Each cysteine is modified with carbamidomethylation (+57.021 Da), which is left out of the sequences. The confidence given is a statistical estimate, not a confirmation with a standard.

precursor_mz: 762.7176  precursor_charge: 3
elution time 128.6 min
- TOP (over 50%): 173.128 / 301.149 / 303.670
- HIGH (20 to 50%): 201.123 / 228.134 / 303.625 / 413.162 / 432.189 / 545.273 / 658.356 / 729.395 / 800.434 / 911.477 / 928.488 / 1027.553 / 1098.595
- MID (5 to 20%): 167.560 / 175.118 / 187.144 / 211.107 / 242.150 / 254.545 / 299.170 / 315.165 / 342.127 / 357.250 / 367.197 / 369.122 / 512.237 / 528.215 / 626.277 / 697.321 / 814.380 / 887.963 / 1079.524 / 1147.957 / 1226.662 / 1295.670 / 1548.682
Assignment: SINPDEAVAYGAAVQAAILMGD[Dehydrated]K (probable, 90%)
Theoretical neutral mass: 2285.1362 Da
Error: -2.3 ppm
Intensity explained: 65%
Precursor neutral mass: 2285.131 Da
Residues the ladder does not order: S1-I2, P4-Y10, G11-A12, G21-K23
Identified fragments: a2 173.128, b2 201.123, int. IN 228.134, int. AVA 242.150, int. AVQ 299.170, y3 301.149, b3 315.165, int. PDE 342.127, int. PDEA 413.162, y4 432.189, int. PDEAV 512.237, y5 545.273, y6 658.356, y7 729.395, y8 800.434, y9 928.488, y10 1027.553, y11 1098.595, y13 1226.662

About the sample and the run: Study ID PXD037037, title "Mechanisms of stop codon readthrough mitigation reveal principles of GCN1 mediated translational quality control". Organisms in this study: Caenorhabditis elegans and Homo sapiens. The digest was prepared with trypsin. Acquired on Q Exactive HF with HCD.